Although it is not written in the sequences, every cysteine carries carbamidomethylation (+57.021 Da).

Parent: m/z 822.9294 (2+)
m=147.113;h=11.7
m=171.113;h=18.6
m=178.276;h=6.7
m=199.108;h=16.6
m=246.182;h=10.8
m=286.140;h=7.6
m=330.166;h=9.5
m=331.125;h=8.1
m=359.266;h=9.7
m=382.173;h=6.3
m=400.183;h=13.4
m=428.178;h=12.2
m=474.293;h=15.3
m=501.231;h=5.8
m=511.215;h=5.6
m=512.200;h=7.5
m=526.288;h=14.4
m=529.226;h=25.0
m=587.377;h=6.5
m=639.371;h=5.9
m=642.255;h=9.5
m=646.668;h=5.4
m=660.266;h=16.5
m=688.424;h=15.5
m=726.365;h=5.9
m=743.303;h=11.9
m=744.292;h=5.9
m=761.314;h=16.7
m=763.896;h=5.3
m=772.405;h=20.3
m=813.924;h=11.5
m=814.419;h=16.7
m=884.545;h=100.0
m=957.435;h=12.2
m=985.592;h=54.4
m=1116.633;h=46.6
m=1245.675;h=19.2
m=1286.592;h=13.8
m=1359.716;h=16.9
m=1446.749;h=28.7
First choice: TPSNEMTPVTIDLVK
Certainty: 99%
Runners-up: nothing close
Modified residues: none
Precursor error: +0.1 ppm
Backbone bonds with an ion: 13 of 14
Protein match: PAX3- and PAX7-binding protein 1 (PAXBP1, Q9Y5B6)
Protein positions: 378-392
Residues the ladder does not order: P8-V9
Marked peaks:
m=147.113;h=11.7 <y1>
m=171.113;h=18.6 <a2>
m=178.276;h=6.7 <unassigned>
m=199.108;h=16.6 <b2>
m=246.182;h=10.8 <y2>
m=286.140;h=7.6 <b3>
m=330.166;h=9.5 <internal TID>
m=331.125;h=8.1 <internal SNE>
m=359.266;h=9.7 <y3>
m=382.173;h=6.3 <b4-H2O>
m=400.183;h=13.4 <b4>
m=428.178;h=12.2 <internal PSNE>
m=474.293;h=15.3 <y4>
m=501.231;h=5.8 <a5>
m=511.215;h=5.6 <b5-H2O>
m=512.200;h=7.5 <b5-NH3>
m=526.288;h=14.4 <internal PVTID>
m=529.226;h=25.0 <b5>
m=587.377;h=6.5 <y5>
m=639.371;h=5.9 <internal PVTIDL>
m=642.255;h=9.5 <b6-H2O>
m=646.668;h=5.4 <unassigned>
m=660.266;h=16.5 <b6>
m=688.424;h=15.5 <y6>
m=726.365;h=5.9 <unassigned>
m=743.303;h=11.9 <b7-H2O>
m=744.292;h=5.9 <b7-NH3>
m=761.314;h=16.7 <b7>
m=763.896;h=5.3 <y14-NH3(2+)>
m=772.405;h=20.3 <y14(2+)>
m=813.924;h=11.5 <p-H2O(2+)>
m=814.419;h=16.7 <p-NH3(2+)>
m=884.545;h=100.0 <y8>
m=957.435;h=12.2 <b9>
m=985.592;h=54.4 <y9>
m=1116.633;h=46.6 <y10>
m=1245.675;h=19.2 <y11>
m=1286.592;h=13.8 <b12>
m=1359.716;h=16.9 <y12>
m=1446.749;h=28.7 <y13>

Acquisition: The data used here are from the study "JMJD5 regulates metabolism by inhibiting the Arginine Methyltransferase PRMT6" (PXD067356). Species listed for the study: Homo sapiens and Mus musculus. Sample conditions: genotype: JMJD5 wild type. The protease here was trypsin. Acquired on Orbitrap Fusion Lumos with HCD.